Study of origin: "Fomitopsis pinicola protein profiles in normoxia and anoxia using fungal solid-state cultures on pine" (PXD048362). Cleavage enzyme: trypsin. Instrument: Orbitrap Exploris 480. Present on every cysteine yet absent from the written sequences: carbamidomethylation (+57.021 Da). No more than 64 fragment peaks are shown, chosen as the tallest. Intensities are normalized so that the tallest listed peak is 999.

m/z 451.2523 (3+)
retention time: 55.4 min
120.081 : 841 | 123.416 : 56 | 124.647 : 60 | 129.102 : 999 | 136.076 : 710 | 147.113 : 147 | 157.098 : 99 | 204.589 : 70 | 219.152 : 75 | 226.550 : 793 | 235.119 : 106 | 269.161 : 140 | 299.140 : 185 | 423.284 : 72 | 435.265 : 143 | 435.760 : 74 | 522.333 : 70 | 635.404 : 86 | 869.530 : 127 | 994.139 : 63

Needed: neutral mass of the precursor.
1350.735 Da; that is (m/z − 1.00728) times 3.

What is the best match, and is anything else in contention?
GVYYPHLYIVK, probability 0.99

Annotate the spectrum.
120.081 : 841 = none | 123.416 : 56 = none | 124.647 : 60 = none | 129.102 : 999 = a2 | 136.076 : 710 = imm(Y) | 147.113 : 147 = y1 | 157.098 : 99 = b2 | 204.589 : 70 = none | 219.152 : 75 = none | 226.550 : 793 = none | 235.119 : 106 = PH internal | 269.161 : 140 = none | 299.140 : 185 = none | 423.284 : 72 = none | 435.265 : 143 = y7^2 | 435.760 : 74 = none | 522.333 : 70 = y4 | 635.404 : 86 = y5 | 869.530 : 127 = y7 | 994.139 : 63 = none

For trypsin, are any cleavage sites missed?
There are none.

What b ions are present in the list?
b2.

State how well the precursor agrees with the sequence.
We calculate m/z 451.2518, so the error is +1.1 ppm.